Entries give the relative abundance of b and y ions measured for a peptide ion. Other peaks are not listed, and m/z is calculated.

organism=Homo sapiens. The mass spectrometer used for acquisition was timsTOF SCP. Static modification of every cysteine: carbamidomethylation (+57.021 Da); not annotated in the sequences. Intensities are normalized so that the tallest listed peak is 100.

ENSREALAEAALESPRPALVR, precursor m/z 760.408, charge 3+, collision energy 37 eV
1384.67: 6 (b13+)
1142.54: 29 (b11+)
1000.47: 53 (b9+)
800.39: 62 (b7+)
796.96: 61 (y15++)
740.42: 74 (y14++)
569.34: 32 (y10++)
555.36: 57 (y5+)
500.74: 100 (b9++)
448.28: 73 (y8++)

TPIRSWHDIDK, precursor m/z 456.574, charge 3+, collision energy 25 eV
900.42: 26 (y7+)
741.40: 48 (b6+)
633.83: 45 (y10++)
627.31: 52 (y5+)
585.31: 100 (y9++)
497.25: 30 (b8++)
490.25: 33 (y4+)
314.16: 48 (y5++)

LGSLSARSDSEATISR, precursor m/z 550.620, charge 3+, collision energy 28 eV
965.45: 44 (y9+)
768.88: 90 (y15++)
763.39: 40 (y7+)
740.37: 100 (y14++)
696.86: 49 (y13++)
676.36: 69 (y6+)
640.32: 57 (y12++)
552.27: 61 (b11++)
444.23: 58 (b9++)
343.20: 72 (b7++)

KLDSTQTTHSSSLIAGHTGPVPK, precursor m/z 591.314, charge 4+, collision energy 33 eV
1176.67: 32 (y12+)
976.56: 52 (y10+)
863.47: 35 (y9+)
792.44: 66 (y8+)
637.30: 100 (b12++)
598.36: 62 (y6+)
545.29: 63 (b5+)
357.21: 64 (b3+)
244.17: 67 (y2+)

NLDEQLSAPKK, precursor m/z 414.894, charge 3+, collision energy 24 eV
900.51: 29 (y8+)
771.47: 58 (y7+)
643.41: 31 (y6+)
600.26: 70 (b5+)
530.33: 58 (y5+)
508.27: 69 (y9++)
472.20: 52 (b4+)
443.30: 57 (y4+)
372.26: 56 (y3+)
322.21: 100 (y6++)
275.21: 49 (y2+)
265.67: 14 (y5++)

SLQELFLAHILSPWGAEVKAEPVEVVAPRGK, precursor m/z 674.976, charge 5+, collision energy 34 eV
1251.71: 32 (y12+)
1096.10: 49 (b20++)
1051.63: 42 (y10+)
1010.05: 40 (y19++)
961.53: 83 (y18++)
954.57: 46 (y9+)
868.49: 64 (y17++)
855.50: 63 (y8+)
839.98: 63 (y16++)
831.46: 55 (b7+)
804.46: 74 (y15++)
726.46: 30 (y7+)
725.41: 22 (b13++)
690.40: 96 (y13++)
627.39: 62 (y6+)
528.33: 63 (y5+)
526.32: 49 (y10++)
458.22: 49 (b4+)
457.29: 58 (y4+)
428.26: 79 (y8++)
363.73: 58 (y7++)
329.18: 100 (b3+)
314.20: 70 (y6++)